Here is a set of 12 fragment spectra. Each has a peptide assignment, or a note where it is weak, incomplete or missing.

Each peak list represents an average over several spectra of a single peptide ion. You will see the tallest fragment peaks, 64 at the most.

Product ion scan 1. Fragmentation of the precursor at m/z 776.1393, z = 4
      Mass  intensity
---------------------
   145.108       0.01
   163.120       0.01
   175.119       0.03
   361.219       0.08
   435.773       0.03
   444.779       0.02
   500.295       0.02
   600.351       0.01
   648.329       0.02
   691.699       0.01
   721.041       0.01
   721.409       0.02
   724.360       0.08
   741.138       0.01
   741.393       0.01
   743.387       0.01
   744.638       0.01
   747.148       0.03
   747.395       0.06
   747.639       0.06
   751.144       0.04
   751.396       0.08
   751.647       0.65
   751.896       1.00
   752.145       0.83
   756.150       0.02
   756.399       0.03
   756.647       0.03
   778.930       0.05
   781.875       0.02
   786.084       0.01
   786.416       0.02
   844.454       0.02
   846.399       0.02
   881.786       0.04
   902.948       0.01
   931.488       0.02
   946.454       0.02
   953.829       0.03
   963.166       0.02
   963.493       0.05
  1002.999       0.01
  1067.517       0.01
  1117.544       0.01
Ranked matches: {"(+144.10)-K(+144.10)IS(+79.97)RDELSLEDSSRGESPVTADVSR": "98%"}
Share of listed intensity explained: 85% | Cleavages seen: 14 of 24 | Organism: Mus musculus
Marked peaks: {"145.108": "intact tag", "175.119": "y1", "361.219": "y3", "435.773": "b5-H3PO4++", "500.295": "b6-H3PO4++", "600.351": "b8-H3PO4++", "648.329": "y6", "721.409": "b10-H3PO4++", "724.360": "y14++", "747.395": "y7", "751.647": "p-H3PO4++++", "751.896": "p-H3PO4++++ 13C", "752.145": "p-H3PO4++++ 13C2", "778.930": "b11-H3PO4++", "781.875": "y15++", "844.454": "y8", "846.399": "y16++", "902.948": "y17++", "931.488": "y9", "946.454": "y18++", "1002.999": "y19++", "1067.517": "y20++", "1117.544": "y11"}

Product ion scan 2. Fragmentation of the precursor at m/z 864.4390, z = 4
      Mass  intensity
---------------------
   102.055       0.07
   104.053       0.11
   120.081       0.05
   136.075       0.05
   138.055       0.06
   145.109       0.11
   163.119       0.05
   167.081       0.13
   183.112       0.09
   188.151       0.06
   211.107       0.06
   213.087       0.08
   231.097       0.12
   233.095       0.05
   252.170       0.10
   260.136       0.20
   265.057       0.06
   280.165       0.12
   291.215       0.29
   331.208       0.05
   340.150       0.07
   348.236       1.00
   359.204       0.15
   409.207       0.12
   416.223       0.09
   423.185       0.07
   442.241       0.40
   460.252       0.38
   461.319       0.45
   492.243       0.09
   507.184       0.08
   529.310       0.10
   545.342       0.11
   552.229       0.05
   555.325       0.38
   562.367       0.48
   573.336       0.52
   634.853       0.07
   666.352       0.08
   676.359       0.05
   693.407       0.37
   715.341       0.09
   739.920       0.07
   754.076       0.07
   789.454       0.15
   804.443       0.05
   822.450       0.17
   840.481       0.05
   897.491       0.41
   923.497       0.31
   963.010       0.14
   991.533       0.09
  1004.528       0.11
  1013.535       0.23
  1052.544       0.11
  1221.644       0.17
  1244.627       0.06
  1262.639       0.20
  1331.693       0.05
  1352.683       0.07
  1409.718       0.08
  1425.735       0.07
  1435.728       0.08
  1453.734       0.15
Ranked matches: {"(+144.10)-DVTLPLEAERPLVTDMTPS(+79.97)LETEMTLGK(+144.10)": "95%"}
Share of listed intensity explained: 75% | Cleavages seen: 18 of 27 | Organism: Mus musculus
Marked peaks: {"102.055": "E immonium", "104.053": "M immonium", "145.109": "intact tag", "213.087": "internal ET-H2O", "231.097": "internal ET", "233.095": "internal MT", "260.136": "b1", "265.057": "internal PS(+79.97)", "291.215": "y1", "331.208": "a2", "348.236": "y2", "359.204": "b2", "442.241": "b3-H2O", "460.252": "b3", "461.319": "y3", "507.184": "internal PS(+79.97)LE", "545.342": "y4-NH3", "555.325": "b4-H2O", "562.367": "y4", "573.336": "b4", "634.853": "b10++", "666.352": "y11-H3PO4++", "693.407": "y5", "715.341": "y11++", "739.920": "b12++", "789.454": "b13++", "804.443": "y6-H2O", "822.450": "y6", "897.491": "b15++", "923.497": "y7", "963.010": "b16++", "1004.528": "b17-H2O++", "1013.535": "b17++", "1052.544": "y8", "1331.693": "y11-H3PO4"}

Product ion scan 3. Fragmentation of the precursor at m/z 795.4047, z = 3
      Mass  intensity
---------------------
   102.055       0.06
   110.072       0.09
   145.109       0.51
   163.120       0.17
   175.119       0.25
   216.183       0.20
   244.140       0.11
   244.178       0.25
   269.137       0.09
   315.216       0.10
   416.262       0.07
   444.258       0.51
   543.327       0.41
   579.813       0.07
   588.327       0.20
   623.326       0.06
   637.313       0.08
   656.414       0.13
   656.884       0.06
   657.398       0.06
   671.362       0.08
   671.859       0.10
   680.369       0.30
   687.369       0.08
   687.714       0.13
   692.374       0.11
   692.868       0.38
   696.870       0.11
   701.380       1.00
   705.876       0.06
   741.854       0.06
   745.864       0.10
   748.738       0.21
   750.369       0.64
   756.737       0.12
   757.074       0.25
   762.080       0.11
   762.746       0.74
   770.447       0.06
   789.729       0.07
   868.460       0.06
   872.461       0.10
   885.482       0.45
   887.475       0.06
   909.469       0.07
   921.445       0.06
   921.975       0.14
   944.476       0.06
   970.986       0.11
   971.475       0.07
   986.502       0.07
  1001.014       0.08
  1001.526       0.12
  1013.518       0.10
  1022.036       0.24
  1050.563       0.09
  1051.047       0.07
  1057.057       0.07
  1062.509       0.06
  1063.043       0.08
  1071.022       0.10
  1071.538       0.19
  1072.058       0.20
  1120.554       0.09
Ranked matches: {"(+144.10)-VAEVLNDPESMEK(+144.10)RRS(+79.97)R": "50%", "(+144.10)-VAEVLNDPES(+79.97)MEK(+144.10)RRSR": "45%"}
Organism: Mus musculus
Marked peaks under the best match: {"102.055": "E immonium", "145.109": "intact tag", "175.119": "y1", "216.183": "a1", "244.140": "y2-H3PO4", "244.178": "b1", "315.216": "b2", "416.262": "a3", "444.258": "b3", "543.327": "b4", "588.327": "y8-H3PO4++", "656.414": "b5", "701.380": "y10-H3PO4++", "741.854": "y10-NH3++", "750.369": "y10++", "762.746": "p-H3PO4+++", "789.729": "p-NH3+++", "868.460": "b7-NH3", "872.461": "y13-H3PO4++", "885.482": "b7", "921.445": "y13++", "970.986": "y14++", "971.475": "y14++ 13C", "1062.509": "y16-NH3++", "1071.022": "y16++", "1071.538": "y16++ 13C"}

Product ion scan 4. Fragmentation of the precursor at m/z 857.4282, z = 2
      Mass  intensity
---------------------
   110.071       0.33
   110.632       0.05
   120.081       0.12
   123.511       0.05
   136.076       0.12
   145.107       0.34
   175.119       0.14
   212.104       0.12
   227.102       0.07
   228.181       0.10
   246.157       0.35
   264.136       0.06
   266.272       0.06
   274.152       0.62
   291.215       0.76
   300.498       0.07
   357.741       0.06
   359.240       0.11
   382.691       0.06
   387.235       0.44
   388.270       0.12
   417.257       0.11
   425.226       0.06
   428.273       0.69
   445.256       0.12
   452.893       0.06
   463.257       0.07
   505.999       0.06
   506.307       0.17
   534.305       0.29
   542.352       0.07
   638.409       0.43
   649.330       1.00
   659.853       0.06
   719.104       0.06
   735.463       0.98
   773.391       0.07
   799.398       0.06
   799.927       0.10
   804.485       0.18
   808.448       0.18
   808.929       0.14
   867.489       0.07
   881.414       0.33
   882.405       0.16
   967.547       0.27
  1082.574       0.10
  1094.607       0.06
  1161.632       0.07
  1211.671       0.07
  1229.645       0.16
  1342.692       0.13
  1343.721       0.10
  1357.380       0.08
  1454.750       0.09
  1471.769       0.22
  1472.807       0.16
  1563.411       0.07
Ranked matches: {"(+144.10)-ELFDYS(+79.97)PPLHK(+144.10)": "99%"}
Share of listed intensity explained: 72% | Cleavages seen: 8 of 10 | Organism: Mus musculus
Marked peaks: {"110.071": "H immonium", "120.081": "F immonium", "136.076": "Y immonium", "145.107": "intact tag", "246.157": "a1", "274.152": "b1", "291.215": "y1", "359.240": "a2", "387.235": "b2", "428.273": "y2", "445.256": "internal PPLH", "506.307": "a3", "534.305": "b3", "638.409": "y4", "649.330": "b4", "735.463": "y5", "804.485": "y6-H3PO4", "881.414": "b6-H3PO4", "882.405": "b6-H3PO4 13C", "967.547": "y7-H3PO4", "1082.574": "y8-H3PO4", "1229.645": "y9-H3PO4"}

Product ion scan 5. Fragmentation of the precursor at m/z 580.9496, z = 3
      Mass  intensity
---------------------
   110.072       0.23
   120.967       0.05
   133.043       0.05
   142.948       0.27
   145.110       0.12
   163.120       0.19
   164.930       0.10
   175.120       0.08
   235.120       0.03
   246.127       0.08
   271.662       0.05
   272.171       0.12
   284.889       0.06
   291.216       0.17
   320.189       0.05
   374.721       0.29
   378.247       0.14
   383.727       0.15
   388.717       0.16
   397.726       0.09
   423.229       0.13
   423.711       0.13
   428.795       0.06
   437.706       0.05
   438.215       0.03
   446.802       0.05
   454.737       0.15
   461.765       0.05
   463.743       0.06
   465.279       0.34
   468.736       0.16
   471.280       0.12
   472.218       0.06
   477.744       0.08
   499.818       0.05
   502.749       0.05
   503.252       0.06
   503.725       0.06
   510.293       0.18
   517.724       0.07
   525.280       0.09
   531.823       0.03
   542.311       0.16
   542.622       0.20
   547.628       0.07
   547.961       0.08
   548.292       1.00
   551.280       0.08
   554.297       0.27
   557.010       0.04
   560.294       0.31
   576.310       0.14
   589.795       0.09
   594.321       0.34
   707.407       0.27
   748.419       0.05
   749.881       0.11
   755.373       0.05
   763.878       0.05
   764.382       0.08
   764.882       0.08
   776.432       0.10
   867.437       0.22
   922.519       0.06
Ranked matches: {"(+144.10)-S(+79.97)RTAPHC(+57.02)LESSK(+144.10)": "70%", "(+144.10)-SRT(+79.97)APHC(+57.02)LESSK(+144.10)": "30%"}
Organism: Mus musculus
Marked peaks under the best match: {"110.072": "H immonium", "133.043": "C(cam) immonium", "145.110": "intact tag", "235.120": "internal PH", "271.662": "b4-H3PO4++", "291.216": "y1", "320.189": "b5-H3PO4++", "378.247": "y2", "388.717": "b6-H3PO4++", "437.706": "b6++", "438.215": "b6++ 13C", "465.279": "y3", "468.736": "b7-H3PO4++", "471.280": "b3-H3PO4", "502.749": "y7++", "503.252": "y7++ 13C", "517.724": "b7++", "525.280": "b8-H3PO4++", "548.292": "p-H3PO4+++", "551.280": "y8++", "576.310": "y4-H2O", "589.795": "b9-H3PO4++", "594.321": "y4", "707.407": "y5", "776.432": "b6-H3PO4", "867.437": "y6"}

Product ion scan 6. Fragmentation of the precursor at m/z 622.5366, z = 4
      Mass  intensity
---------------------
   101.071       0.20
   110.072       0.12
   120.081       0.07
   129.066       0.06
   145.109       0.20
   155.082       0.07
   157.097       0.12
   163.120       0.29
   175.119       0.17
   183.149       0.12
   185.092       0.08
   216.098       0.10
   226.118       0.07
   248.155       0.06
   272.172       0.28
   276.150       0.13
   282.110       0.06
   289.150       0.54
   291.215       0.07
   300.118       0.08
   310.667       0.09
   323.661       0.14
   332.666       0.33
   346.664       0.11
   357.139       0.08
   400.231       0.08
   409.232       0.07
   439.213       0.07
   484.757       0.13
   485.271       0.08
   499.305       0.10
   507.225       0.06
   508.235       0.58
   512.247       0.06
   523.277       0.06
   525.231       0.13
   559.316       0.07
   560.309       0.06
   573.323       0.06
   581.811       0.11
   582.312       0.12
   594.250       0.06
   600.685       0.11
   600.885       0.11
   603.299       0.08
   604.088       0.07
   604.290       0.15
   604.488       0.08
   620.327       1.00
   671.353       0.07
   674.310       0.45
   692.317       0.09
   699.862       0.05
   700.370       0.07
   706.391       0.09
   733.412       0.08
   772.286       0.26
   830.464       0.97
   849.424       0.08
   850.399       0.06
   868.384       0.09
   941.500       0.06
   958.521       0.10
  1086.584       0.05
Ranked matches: {"(+144.10)-MYS(+79.97)PSPSDGPASQQPLPNHPR": "90%", "(+144.10)-MYSPS(+79.97)PSDGPASQQPLPNHPR": "10%"}
Share of listed intensity explained: 59% | Cleavages seen: 14 of 20 | Organism: Mus musculus
Marked peaks under the best match: {"101.071": "Q immonium", "110.072": "H immonium", "145.109": "intact tag", "155.082": "internal GP", "157.097": "internal PS-CO", "175.119": "y1", "185.092": "internal PS", "216.098": "internal SQ", "226.118": "internal QP", "248.155": "a1", "272.172": "y2", "276.150": "b1", "282.110": "internal PSD-H2O", "300.118": "internal PSD", "310.667": "y5++", "357.139": "internal PSDG", "409.232": "y3", "439.213": "b2", "508.235": "b3-H3PO4", "512.247": "internal PASQQ", "523.277": "y4", "525.231": "internal PSDGPA", "603.299": "y5-NH3", "620.327": "y5", "671.353": "y12++", "692.317": "b5-H3PO4", "699.862": "y13++", "700.370": "y13++ 13C", "733.412": "y6", "772.286": "b5-H2O", "830.464": "y7", "849.424": "y16++", "958.521": "y8", "1086.584": "y9"}

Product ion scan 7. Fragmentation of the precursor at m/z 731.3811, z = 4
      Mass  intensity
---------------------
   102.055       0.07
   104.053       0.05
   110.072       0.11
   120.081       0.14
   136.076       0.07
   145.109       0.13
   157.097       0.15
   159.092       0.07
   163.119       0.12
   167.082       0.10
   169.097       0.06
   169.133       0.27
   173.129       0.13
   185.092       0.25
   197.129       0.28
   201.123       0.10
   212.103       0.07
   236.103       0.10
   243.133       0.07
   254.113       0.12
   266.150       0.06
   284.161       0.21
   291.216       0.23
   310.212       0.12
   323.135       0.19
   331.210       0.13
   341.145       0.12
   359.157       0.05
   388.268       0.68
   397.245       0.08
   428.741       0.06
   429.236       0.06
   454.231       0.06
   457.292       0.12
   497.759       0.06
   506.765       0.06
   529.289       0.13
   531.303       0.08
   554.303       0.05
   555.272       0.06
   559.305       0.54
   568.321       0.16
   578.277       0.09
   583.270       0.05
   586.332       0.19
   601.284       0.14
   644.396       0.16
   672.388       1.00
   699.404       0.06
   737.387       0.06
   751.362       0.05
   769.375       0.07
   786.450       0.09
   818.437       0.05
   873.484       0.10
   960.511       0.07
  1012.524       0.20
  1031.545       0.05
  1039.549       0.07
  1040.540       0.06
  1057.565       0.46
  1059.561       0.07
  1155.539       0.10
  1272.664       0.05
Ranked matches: {"(+144.10)-VSPMLPSSSLEVSPVLPSSSLES(+79.97)PK(+144.10)": "99%"}
Share of listed intensity explained: 75% | Cleavages seen: 8 of 24
Marked peaks: {"102.055": "E immonium", "104.053": "M immonium", "145.109": "intact tag", "157.097": "internal SP-CO", "167.082": "internal SP-H2O", "169.133": "internal PV-CO", "173.129": "internal SL-CO", "185.092": "internal SP", "197.129": "internal PV", "201.123": "internal SL", "243.133": "internal LE", "266.150": "internal VSP-H2O", "284.161": "internal VSP", "291.216": "y1", "310.212": "internal PVL", "331.210": "b2", "359.157": "internal PSSS", "388.268": "y2", "397.245": "internal SPVL", "429.236": "internal SLEV", "457.292": "y3-H3PO4", "529.289": "y9-H3PO4++", "531.303": "a4", "555.272": "y3", "559.305": "b4", "578.277": "y9++", "586.332": "y4-H3PO4", "601.284": "internal PSSSLE", "644.396": "a5", "672.388": "b5", "786.450": "y6-H3PO4", "873.484": "y7-H3PO4", "960.511": "y8-H3PO4", "1012.524": "b9-H2O", "1057.565": "y9-H3PO4", "1155.539": "y9", "1272.664": "b11"}

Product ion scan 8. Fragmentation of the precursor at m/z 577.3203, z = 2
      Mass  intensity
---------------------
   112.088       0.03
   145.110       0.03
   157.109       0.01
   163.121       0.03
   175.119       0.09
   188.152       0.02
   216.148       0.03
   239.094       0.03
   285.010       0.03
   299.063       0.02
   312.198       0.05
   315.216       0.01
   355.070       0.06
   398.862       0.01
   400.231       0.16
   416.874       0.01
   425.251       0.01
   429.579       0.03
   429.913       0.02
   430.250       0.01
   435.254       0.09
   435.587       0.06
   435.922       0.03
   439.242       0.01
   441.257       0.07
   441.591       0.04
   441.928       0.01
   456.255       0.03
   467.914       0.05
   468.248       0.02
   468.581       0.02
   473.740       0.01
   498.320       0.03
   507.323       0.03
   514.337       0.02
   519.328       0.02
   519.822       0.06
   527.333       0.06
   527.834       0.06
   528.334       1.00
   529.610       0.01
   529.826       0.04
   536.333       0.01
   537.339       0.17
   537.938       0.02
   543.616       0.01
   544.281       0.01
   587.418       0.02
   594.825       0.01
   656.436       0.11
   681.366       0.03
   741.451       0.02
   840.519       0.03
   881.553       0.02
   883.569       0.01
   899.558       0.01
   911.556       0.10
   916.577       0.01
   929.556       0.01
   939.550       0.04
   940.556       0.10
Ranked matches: {"(+144.10)-AS(+79.97)K(+144.10)VPQR": "98%"}
Share of listed intensity explained: 47% | Cleavages seen: 3 of 6
Marked peaks: {"112.088": "R-NH3 immonium", "145.110": "intact tag", "157.109": "y1-H2O", "175.119": "y1", "188.152": "a1", "216.148": "b1", "400.231": "y3", "528.334": "p-H3PO4++", "656.436": "b4-H3PO4", "840.519": "y6-H3PO4", "881.553": "b6-H3PO4"}

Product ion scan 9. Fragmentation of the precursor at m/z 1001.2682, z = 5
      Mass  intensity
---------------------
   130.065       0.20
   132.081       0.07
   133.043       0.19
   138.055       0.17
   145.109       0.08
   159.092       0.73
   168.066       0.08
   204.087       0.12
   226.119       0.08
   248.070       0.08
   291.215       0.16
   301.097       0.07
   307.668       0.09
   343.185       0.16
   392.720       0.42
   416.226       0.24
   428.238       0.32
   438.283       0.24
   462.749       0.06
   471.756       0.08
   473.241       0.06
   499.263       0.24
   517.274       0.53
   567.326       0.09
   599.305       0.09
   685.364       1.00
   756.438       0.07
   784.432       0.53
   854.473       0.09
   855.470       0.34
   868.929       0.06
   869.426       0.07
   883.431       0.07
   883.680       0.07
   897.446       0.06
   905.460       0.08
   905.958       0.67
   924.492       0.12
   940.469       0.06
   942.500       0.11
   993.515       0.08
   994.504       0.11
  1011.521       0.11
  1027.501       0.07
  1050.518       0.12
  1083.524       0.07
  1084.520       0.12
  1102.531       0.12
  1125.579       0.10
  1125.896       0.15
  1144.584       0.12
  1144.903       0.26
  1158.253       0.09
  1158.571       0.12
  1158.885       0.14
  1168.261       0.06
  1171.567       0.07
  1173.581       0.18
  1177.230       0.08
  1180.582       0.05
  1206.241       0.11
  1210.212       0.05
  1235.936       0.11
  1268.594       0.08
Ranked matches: {"(+144.10)-AAETPAVASC(+57.02)WSGPQVS(+79.97)PEHK(+144.10)ELSHS(+79.97)PPRENSFESSLEFK(+144.10)": "50%", "(+144.10)-AAETPAVASC(+57.02)WS(+79.97)GPQVSPEHK(+144.10)ELSHS(+79.97)PPRENSFESSLEFK(+144.10)": "15%", "(+144.10)-AAETPAVASC(+57.02)WSGPQVSPEHK(+144.10)ELS(+79.97)HS(+79.97)PPRENSFESSLEFK(+144.10)": "10%"}
Marked peaks under the best match: {"133.043": "C(cam) immonium", "145.109": "intact tag", "159.092": "W immonium", "226.119": "internal PQ", "248.070": "internal SC(+57.02)", "291.215": "y1", "416.226": "b3", "438.283": "y2", "499.263": "b4-H2O", "517.274": "b4", "567.326": "y3", "685.364": "b6", "756.438": "a7", "784.432": "b7", "854.473": "y6", "855.470": "b8", "897.446": "y14-NH3++", "905.958": "y14++", "924.492": "b9-H2O", "940.469": "y15-H3PO4++", "942.500": "b9", "1084.520": "b10-H2O", "1102.531": "b10", "1173.581": "y19-H3PO4++"}

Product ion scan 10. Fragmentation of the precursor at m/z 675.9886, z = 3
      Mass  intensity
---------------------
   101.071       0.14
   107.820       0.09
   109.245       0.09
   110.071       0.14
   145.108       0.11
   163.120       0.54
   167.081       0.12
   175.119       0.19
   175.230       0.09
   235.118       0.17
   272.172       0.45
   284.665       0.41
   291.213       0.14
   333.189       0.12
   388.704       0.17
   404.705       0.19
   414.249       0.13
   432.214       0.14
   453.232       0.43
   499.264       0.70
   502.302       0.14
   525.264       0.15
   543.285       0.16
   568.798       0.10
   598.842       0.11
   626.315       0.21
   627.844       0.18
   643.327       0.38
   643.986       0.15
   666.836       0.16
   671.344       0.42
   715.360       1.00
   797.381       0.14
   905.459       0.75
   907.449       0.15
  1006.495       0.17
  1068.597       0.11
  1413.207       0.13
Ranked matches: {"(+144.10)-TSPS(+79.97)PPTQTPHQEAAPR": "90%", "(+144.10)-TS(+79.97)PSPPTQTPHQEAAPR": "5%"}
Share of listed intensity explained: 65% | Cleavages seen: 11 of 16 | Organism: Mus musculus
Marked peaks under the best match: {"101.071": "Q immonium", "110.071": "H immonium", "145.108": "intact tag", "175.119": "y1", "235.118": "internal PH", "272.172": "y2", "333.189": "b2", "404.705": "y7++", "414.249": "y4", "453.232": "y8++", "499.264": "b4-H3PO4", "525.264": "internal PPTQT", "543.285": "y5", "643.327": "p-H3PO4+++", "666.836": "y12++", "671.344": "y6", "715.360": "y13++", "905.459": "y8", "1006.495": "y9"}

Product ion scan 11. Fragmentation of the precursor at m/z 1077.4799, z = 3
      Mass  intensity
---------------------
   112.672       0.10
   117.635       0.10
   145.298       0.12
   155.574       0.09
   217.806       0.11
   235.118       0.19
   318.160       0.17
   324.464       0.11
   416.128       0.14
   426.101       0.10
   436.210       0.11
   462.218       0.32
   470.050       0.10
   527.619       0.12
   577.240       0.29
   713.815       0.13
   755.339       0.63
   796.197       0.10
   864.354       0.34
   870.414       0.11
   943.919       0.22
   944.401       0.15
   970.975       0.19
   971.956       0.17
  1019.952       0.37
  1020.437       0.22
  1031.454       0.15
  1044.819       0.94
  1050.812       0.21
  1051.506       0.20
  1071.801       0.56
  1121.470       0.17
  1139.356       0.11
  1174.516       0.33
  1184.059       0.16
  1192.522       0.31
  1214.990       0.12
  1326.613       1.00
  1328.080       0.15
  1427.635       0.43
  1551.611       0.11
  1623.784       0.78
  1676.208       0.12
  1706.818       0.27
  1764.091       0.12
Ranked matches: {"(+144.10)-MADDTADGLSAPHT(+79.97)PVTPGAASLC(+57.02)SFSSSR": "90%"}
Share of listed intensity explained: 73% | Cleavages seen: 10 of 29 | Organism: Mus musculus
Marked peaks: {"235.118": "internal PH", "416.128": "internal PHT(+79.97)", "436.210": "y4", "462.218": "b3", "577.240": "b4", "713.815": "b13++", "755.339": "b14-H3PO4++", "864.354": "b7", "943.919": "b17-H2O++", "970.975": "y19-H3PO4++", "1019.952": "y19++", "1020.437": "y19++ 13C", "1044.819": "p-H3PO4+++", "1071.801": "p-NH3+++", "1121.470": "b10", "1174.516": "b11-H2O", "1184.059": "y23++", "1192.522": "b11", "1326.613": "y13", "1427.635": "y14", "1623.784": "y16", "1706.818": "y17-H3PO4"}

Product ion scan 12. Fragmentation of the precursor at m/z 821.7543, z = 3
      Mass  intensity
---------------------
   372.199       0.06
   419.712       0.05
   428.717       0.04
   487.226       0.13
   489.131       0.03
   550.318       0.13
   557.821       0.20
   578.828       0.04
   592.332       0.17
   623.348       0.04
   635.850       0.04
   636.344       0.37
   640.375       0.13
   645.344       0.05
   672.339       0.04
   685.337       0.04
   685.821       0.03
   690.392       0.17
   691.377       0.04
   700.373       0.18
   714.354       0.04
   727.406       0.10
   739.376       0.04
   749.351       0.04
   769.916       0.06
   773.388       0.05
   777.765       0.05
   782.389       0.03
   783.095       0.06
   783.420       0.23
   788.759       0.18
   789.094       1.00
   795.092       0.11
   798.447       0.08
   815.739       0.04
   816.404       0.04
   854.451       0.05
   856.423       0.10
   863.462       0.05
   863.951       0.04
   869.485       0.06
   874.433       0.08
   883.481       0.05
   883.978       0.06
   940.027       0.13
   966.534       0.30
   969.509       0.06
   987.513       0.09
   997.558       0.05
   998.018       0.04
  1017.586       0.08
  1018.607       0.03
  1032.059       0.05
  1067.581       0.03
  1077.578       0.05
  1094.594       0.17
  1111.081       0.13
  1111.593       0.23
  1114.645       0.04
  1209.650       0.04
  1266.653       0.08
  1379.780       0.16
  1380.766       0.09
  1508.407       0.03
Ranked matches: {"(+144.10)-SAS(+79.97)DINLK(+144.10)GDQPAASPGPTLR": "75%", "(+144.10)-S(+79.97)ASDINLK(+144.10)GDQPAASPGPTLR": "20%"}
Organism: Mus musculus
Marked peaks under the best match: {"372.199": "b3-H3PO4", "487.226": "b4-H3PO4", "550.318": "b8-H3PO4++", "578.828": "b9-H3PO4++", "623.348": "y6-NH3", "636.344": "b10-H3PO4++", "640.375": "y6", "685.337": "b10++", "700.373": "b11-H3PO4++", "714.354": "b6-H3PO4", "727.406": "y7", "749.351": "b11++", "769.916": "y14++", "789.094": "p-H3PO4+++", "798.447": "y8", "815.739": "p-H2O+++", "863.462": "b15-H3PO4++", "863.951": "b15-H3PO4++ 13C", "869.485": "y9", "883.481": "y16++", "883.978": "y16++ 13C", "940.027": "y17++", "966.534": "y10", "997.558": "y18++", "1032.059": "y19-H3PO4++", "1067.581": "y20-H3PO4++", "1077.578": "y11-NH3", "1094.594": "y11", "1209.650": "y12", "1266.653": "y13"}

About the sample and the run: The material is from Mus musculus. Ions fragmented via HCD.